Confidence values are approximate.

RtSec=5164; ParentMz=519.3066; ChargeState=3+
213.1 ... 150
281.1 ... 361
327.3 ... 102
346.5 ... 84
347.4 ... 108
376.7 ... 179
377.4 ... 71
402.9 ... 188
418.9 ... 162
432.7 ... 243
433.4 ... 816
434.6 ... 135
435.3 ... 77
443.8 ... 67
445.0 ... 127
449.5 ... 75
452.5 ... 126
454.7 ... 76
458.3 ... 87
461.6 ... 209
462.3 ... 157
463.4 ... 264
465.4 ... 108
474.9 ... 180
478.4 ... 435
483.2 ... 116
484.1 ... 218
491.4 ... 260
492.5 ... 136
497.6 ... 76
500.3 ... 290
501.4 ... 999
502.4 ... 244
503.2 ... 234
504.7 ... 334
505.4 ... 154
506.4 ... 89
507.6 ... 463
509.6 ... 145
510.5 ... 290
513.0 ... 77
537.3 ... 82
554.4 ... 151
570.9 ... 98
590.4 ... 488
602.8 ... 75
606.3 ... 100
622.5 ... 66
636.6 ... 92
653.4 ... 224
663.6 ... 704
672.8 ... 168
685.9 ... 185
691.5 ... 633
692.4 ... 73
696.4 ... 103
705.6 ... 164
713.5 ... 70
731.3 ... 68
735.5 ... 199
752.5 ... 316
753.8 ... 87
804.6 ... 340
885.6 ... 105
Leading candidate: VLNAGVVVLTENSLK
Estimated confidence: high
Modified residues: none
Monoisotopic mass: 1554.8981 Da
Mass error: -0.1 ppm
From protein: Large ribosomal subunit protein uL4 (rplD, Q8A477)
Position in protein: 187-201
Protein's organism: Bacteroides thetaiotaomicron
Peak annotations: {"213.1": "b2", "327.3": "b3 or b7^2", "346.5": "y6^2", "347.4": "y3", "402.9": "y7^2", "433.4": "b9^2", "452.5": "y8^2", "484.1": "b10^2", "554.4": "b6", "590.4": "y5", "653.4": "b7", "672.8": "y13^2", "691.5": "y6", "692.4": "y6 isotope", "705.6": "b14^2", "752.5": "b8", "804.6": "y7"}

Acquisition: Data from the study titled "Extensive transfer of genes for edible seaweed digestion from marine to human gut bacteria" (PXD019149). Species sampled: Bacteroides thetaiotaomicron. Experimental condition: strain: 3731. The digestion used trypsin. The instrument was LTQ Orbitrap Classic, and the fragmentation method was CID. Fragments were measured at unit resolution, so match them within 0.5 m/z.